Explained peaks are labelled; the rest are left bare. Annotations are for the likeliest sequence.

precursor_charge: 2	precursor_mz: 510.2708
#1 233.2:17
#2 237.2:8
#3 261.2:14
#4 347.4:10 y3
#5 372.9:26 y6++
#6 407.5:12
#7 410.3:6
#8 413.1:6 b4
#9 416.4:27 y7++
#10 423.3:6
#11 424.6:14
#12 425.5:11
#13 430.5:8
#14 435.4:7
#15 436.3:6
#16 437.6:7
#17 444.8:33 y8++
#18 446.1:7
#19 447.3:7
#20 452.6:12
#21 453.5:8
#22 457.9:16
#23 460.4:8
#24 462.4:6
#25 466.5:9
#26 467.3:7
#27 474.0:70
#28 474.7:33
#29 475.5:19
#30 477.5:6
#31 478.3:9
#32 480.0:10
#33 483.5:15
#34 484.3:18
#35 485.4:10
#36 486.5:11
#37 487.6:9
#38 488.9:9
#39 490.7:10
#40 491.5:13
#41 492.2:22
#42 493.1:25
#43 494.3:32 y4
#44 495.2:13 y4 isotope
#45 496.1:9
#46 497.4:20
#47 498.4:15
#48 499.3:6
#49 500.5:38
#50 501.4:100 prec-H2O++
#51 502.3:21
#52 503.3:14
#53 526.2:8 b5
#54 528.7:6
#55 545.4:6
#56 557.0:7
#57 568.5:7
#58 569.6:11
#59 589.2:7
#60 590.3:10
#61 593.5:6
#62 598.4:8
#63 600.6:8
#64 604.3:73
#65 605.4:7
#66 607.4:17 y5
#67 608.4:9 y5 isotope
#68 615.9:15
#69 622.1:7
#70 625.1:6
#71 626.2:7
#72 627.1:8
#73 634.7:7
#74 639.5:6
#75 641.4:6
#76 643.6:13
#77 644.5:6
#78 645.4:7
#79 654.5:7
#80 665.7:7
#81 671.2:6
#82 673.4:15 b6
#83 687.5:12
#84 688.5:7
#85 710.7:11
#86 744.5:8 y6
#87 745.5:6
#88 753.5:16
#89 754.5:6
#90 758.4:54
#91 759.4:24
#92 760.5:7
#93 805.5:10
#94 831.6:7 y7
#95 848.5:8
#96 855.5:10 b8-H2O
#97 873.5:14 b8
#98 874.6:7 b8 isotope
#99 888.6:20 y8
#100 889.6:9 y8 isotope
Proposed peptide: MGSHLFSLK [0.99]
PTMs: none | Elemental formula: C46H74N12O12S | Calculated monoisotopic mass: 1018.5270 Da | Precursor error: +0.1 ppm | Share of listed intensity explained: 26% | Bonds covered: 7 of 8

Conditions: Sample species: Leishmania infantum. The sample: material: promastigote cells; genotype: parental Cas9 T7 (untagged control); treatment: anti-myc pull-down, no bait (control); extract: anti-myc immunoprecipitate, on-bead tryptic digest. Enzyme: trypsin. The spectra come from LTQ Orbitrap Velos, and fragmentation was by CID. Fragments were measured at unit resolution, so match them within 0.5 m/z.